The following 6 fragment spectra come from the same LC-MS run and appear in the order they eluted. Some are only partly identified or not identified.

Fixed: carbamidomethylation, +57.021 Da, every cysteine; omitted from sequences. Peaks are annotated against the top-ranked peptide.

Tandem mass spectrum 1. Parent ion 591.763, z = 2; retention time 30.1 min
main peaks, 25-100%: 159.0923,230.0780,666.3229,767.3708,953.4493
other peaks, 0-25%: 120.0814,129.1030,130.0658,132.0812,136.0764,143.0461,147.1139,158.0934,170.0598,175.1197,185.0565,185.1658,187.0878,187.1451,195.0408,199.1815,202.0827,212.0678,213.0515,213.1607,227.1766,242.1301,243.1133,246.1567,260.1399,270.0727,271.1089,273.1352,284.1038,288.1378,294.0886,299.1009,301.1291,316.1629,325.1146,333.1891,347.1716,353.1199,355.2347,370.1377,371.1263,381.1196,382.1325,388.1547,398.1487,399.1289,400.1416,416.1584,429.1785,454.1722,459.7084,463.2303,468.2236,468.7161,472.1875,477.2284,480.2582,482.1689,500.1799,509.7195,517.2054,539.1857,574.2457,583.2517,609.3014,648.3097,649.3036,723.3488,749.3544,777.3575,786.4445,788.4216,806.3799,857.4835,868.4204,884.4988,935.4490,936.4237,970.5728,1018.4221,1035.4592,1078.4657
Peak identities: 666.32: y6, 767.37: y7, 159.09: immonium W, 953.45: y8, 230.08: b2, 480.26: y4, 333.19: y3, 609.30: y5, 175.12: y1, 583.25: precursor-NH3^2+, 213.05: b2-NH3, 416.16: b3, 212.07: b2-H2O, 399.13: b3-NH3, 500.18: b4-NH3, 202.08: a2, 468.72: y8-NH3^2+, 288.14: internal WT, 749.35: y7-H2O, 246.16: y2, 120.08: immonium F, 260.14: internal WT-CO, 936.42: y8-NH3, 648.31: y6-H2O, 517.21: b4, 468.22: y8-H2O^2+, 316.16: y3-NH3, 398.15: b3-H2O, 158.09: y1-NH3, 935.45: y8-H2O, 463.23: y4-NH3, 273.14: internal NW-CO, 477.23: y8^2+, 301.13: internal NW
What it could be: {"N(+0.98)NWTGEFSAR": "weak, 60%", "NN(+0.98)WTGEFSAR": "weak, 40%"}
Localization is not certain.
Protein match: BRISC and BRCA1-A complex member 2 (BABAM2, Q9NXR7)
Protein positions: 163-172

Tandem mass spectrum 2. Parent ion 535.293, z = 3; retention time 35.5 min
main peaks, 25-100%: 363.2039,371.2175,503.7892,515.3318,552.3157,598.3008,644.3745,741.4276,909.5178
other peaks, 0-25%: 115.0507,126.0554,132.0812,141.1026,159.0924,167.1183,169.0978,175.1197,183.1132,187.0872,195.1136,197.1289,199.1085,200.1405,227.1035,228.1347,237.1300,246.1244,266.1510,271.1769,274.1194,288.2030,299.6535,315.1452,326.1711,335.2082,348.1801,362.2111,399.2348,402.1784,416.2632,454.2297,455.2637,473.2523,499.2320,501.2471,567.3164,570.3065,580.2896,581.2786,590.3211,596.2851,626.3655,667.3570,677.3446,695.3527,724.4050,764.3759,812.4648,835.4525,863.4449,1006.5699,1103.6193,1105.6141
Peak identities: 741.43: y6, 371.22: y6^2+, 503.79: y9^2+, 909.52: y8, 363.20: internal PPPA, 515.33: y4, 552.32: y10^2+, 598.30: b5, 644.37: y5, 501.25: b4, 246.12: a2, 274.12: b2, 695.35: b6, 402.18: b3, 812.46: y7, 1006.57: y9, 227.10: internal PE, 199.11: internal PE-CO, 195.11: internal PP, 266.15: internal PPA, 1103.62: y10, 175.12: y1, 416.26: y3, 455.26: y8^2+, 200.14: internal QV-CO, 228.13: internal QV, 454.23: internal PEVQ, 169.10: internal PA, 724.41: y6-NH3, 863.44: b8, 326.17: internal PEV, 667.36: a6, 141.10: internal PA-CO, 288.20: y2, 159.09: immonium W, 167.12: internal PP-CO, 581.28: b5-NH3, 626.37: y5-H2O, 271.18: y2-NH3, 570.31: a5, 362.21: y6-H2O^2+, 580.29: b5-H2O, 399.23: y3-NH3, 835.45: a8, 677.34: b6-H2O, 315.15: internal WQ, 473.25: a4, 197.13: internal VP, 567.32: internal PEVQI
What it could be: {"SWQVPPPAPEVQIR": "very strong, 99%"}
Calculated mass: 1602.8518 Da
Protein match: BRISC and BRCA1-A complex member 1 (BABAM1, Q9NWV8)
Protein positions: 72-85
Residues whose order the peaks leave open: S1-W2

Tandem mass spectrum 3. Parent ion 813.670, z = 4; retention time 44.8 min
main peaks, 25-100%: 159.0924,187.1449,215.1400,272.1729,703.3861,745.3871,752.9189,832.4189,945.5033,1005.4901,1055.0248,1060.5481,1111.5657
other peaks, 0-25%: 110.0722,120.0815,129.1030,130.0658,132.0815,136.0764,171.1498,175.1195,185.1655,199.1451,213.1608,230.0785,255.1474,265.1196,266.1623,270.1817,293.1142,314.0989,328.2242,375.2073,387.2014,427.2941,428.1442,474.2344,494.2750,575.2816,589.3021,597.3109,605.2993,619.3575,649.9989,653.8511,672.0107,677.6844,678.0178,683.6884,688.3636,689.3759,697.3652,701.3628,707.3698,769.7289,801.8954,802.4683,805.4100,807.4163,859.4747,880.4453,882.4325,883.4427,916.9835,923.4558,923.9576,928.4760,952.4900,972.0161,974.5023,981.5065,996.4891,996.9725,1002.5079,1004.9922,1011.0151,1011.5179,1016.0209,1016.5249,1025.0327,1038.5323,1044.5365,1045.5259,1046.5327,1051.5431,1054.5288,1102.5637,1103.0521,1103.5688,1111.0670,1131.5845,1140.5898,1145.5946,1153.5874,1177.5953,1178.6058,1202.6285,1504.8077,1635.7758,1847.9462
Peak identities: 272.17: y2, 832.42: y8, 187.14: internal LT-CO, 159.09: immonium W, 1060.55: b19^2+, 215.14: internal LT, 745.39: y7, 752.92: b13^2+, 703.39: b12^2+, 945.50: y9, 575.28: y5, 653.85: b11^2+, 1131.58: y10, 923.96: y17^2+ iso1, 1051.54: b19-H2O^2+, 683.69: b18^3+, 1153.59: b20^2+, 185.17: internal LV-CO, 688.36: y6, 1016.52: b18-NH3^2+, 923.46: y17^2+, 974.50: b17^2+, 474.23: y4, 175.12: y1, 859.47: b15^2+, 387.20: y3, 597.31: b10^2+, 266.16: b2, 110.07: immonium H, 1016.02: b18-H2O^2+, 1202.63: y11, 213.16: internal LV, 916.98: b16^2+, 1025.03: b18^2+, 494.28: b4, 120.08: immonium F, 255.15: y2-NH3, 1038.53: y28^3+, 650.00: b17^3+, 707.37: b19^3+, 928.48: y9-NH3, 230.08: internal ND, 171.15: internal VV-CO, 199.15: internal VV
What it could be: {"HKIDKSHEFALVVVNDDTAWLSGLTSDPR isolated at M+1": "strong, 90%"}
Calculated mass: 3249.6418 Da
Protein match: BRISC and BRCA1-A complex member 1 (BABAM1, Q9NWV8)
Protein positions: 136-164
Residues whose order the peaks leave open: I3-D4, K5-A10, V14-N15

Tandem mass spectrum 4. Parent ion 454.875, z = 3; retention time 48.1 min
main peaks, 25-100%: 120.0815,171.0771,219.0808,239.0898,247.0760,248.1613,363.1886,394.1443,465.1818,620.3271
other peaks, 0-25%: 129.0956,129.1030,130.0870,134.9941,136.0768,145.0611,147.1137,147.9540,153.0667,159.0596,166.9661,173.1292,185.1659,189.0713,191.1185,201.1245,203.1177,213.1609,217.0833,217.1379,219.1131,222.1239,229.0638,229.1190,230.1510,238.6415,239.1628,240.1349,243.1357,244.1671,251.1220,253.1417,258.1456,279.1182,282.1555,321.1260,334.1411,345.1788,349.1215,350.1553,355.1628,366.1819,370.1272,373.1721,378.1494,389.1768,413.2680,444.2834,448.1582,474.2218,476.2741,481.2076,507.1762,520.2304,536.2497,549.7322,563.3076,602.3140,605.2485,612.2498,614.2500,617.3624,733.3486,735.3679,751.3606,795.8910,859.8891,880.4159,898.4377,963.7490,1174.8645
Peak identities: 620.33: y6, 120.08: immonium F, 248.16: y2, 394.14: b3, 219.08: a2, 247.08: b2, 465.18: b4, 363.19: y3, 191.12: internal FA-CO, 219.11: internal FA, 751.36: y7, 129.10: y1-H2O, 602.31: y6-H2O, 563.31: y5, 251.12: internal MF-CO, 147.11: y1, 898.44: y8, 476.27: y4, 173.13: internal SL-CO, 130.09: y1-NH3, 373.17: internal GSLD, 240.13: internal GSL-H2O, 230.15: y2-H2O, 217.08: internal DT, 612.25: b5, 279.12: internal MF, 345.18: y3-H2O, 366.18: internal FAF, 229.12: internal LD, 282.16: y5^2+, 350.16: internal MFA, 201.12: internal SL, 258.15: internal GSL, 145.06: internal GS, 229.06: b2-H2O, 189.07: internal MG, 238.64: y4^2+
What it could be: {"DMFAFMGSLDTK": "very strong, 99%"}
Calculated mass: 1361.5996 Da
Protein match: BRISC and BRCA1-A complex member 1 (BABAM1, Q9NWV8)
Protein positions: 263-274
Residues whose order the peaks leave open: D1-M2

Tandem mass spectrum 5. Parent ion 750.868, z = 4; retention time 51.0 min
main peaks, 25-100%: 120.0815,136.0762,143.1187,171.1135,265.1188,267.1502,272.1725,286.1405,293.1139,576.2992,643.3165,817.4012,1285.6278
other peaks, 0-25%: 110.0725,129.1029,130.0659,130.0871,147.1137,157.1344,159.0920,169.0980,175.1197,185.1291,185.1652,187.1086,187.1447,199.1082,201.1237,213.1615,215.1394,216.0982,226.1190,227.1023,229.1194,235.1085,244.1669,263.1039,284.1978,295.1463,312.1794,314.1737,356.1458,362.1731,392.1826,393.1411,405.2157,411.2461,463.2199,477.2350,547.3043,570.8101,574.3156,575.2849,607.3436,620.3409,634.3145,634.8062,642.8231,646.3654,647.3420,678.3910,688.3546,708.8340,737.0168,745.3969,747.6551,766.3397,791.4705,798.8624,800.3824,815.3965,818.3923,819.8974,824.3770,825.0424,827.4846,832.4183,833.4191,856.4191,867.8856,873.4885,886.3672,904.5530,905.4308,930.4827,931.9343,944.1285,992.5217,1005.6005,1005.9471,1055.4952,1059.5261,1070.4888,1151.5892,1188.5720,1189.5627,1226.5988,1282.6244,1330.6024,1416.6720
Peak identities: 120.08: immonium F, 643.32: y10^2+, 143.12: a2, 286.14: b3, 1285.63: y10, 136.08: immonium Y, 171.11: b2, 817.40: y6, 235.11: internal DF-CO, 688.35: y5, 930.48: y7, 356.15: internal PEE, 856.42: y21^3+, 227.10: internal PE, 185.17: internal VI-CO, 175.12: y1, 1059.53: y8, 110.07: immonium H, 646.37: internal PAIQHV, 411.25: y3, 263.10: internal DF, 312.18: y2, 1188.57: y9, 800.38: y19^3+, 201.12: internal LD-CO, 229.12: internal LD, 708.83: y11^2+, 1416.67: y11, 185.13: internal AI, 547.30: internal PAIQH, 213.16: internal VI, 169.10: internal PA, 393.14: internal NYD, 634.31: y10-H2O^2+, 574.32: y4, 634.81: y10-NH3^2+, 905.43: y22^3+, 1070.49: y17-H2O^2+, 766.34: y12^2+, 1226.60: y20-H2O^2+, 199.11: internal PE-CO, 157.13: internal AI-CO
What it could be: {"GLDFPAIQHVINYDMPEEIENYVHR isolated at M+1": "strong, 90%"}
Calculated mass: 2998.4283 Da
Protein match: Probable ATP-dependent RNA helicase DDX41 (DDX41, Q9UJV9)
Protein positions: 495-519
Residues whose order the peaks leave open: G1-L2, P5-A6, I7-Y13

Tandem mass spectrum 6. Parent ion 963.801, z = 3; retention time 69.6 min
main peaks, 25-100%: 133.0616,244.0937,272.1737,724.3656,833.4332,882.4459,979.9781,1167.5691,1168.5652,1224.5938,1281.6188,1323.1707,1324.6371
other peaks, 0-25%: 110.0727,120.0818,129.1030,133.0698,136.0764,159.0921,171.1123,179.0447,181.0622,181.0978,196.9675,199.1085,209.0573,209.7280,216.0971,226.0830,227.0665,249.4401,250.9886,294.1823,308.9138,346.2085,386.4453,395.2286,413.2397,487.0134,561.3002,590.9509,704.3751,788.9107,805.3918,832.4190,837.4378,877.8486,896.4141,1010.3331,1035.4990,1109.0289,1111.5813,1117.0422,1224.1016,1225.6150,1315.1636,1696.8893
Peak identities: 244.09: b2, 1323.17: y23^2+, 1224.59: y21^2+ iso1, 1324.64: y12, 1167.57: y20^2+, 724.37: y6, 882.45: y23^3+, 561.30: y5, 227.07: b2-NH3, 1117.04: y19^2+, 136.08: immonium Y, 837.44: y7, 1224.10: y21^2+, 110.07: immonium H, 346.21: y3, 120.08: immonium F, 226.08: b2-H2O, 413.24: internal PTLT, 129.10: y1-H2O, 216.10: a2
What it could be: {"DQPTLTFQSVYHFTNSGQLYSQAQK isolated at M+1": "strong, 90%"}
Calculated mass: 2887.3777 Da
Protein match: BRISC and BRCA1-A complex member 2 (BABAM2, Q9NXR7)
Protein positions: 321-345
Residues whose order the peaks leave open: D1-Q2, P3-T4, F7-F13, T14-Q18, S21-Q22, A23-K25

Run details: Sample organism: Homo sapiens. Digest: trypsin. The method of fragmentation was HCD.